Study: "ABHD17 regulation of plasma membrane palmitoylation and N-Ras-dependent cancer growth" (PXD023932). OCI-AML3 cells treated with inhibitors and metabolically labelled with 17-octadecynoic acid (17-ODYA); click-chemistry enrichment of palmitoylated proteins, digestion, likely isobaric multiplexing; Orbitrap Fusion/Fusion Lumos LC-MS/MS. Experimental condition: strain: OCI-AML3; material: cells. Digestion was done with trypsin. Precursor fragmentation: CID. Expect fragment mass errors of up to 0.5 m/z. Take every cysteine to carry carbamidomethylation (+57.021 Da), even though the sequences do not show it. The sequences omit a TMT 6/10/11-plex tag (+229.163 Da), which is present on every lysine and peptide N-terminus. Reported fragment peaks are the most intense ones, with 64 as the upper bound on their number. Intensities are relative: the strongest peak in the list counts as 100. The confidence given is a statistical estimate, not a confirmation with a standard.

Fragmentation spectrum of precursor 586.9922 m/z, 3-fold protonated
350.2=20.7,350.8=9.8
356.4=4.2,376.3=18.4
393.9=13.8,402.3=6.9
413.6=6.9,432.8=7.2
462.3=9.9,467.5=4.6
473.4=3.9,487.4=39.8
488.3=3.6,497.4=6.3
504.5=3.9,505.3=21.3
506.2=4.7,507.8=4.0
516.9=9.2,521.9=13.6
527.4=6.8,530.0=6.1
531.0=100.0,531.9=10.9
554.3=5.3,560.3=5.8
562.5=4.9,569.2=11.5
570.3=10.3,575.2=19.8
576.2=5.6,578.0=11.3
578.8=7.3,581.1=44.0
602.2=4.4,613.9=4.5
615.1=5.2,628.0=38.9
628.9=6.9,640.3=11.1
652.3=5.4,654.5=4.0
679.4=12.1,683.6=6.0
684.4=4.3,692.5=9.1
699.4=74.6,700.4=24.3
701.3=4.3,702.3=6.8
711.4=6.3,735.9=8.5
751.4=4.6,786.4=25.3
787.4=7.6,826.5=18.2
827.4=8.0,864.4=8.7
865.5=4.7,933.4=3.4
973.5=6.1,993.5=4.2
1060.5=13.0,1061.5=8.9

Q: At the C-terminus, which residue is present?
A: Arginine, symbol R.

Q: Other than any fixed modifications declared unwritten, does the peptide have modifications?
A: No reportable modification.

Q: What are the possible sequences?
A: LPSLADFSPAEINR, near certain

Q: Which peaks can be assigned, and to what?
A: y6++ = 350.2, y7++ = 393.9, y3+ = 402.3, b7++ = 487.4, b8-H2O++ = 521.9, b3+ = 527.4, b8++ = 531.0, y10++ = 560.3, precursor-H2O+++ = 581.1, y5+ = 602.2, b4+ = 640.3, b11++ = 679.4, y6+ = 699.4, y6+ isotope = 700.4, b5+ = 711.4, b12++ = 735.9, y7+ = 786.4, y7+ isotope = 787.4, b6+ = 826.5, b6+ isotope = 827.4, y8+ = 933.4, b7+ = 973.5, b8+ = 1060.5, b8+ isotope = 1061.5

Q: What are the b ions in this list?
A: b3, b4, b5, b6, b7, b8, b11 and b12.

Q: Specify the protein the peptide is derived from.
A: Carbohydrate sulfotransferase 13 (CHST13, Q8NET6), residues 149 to 162.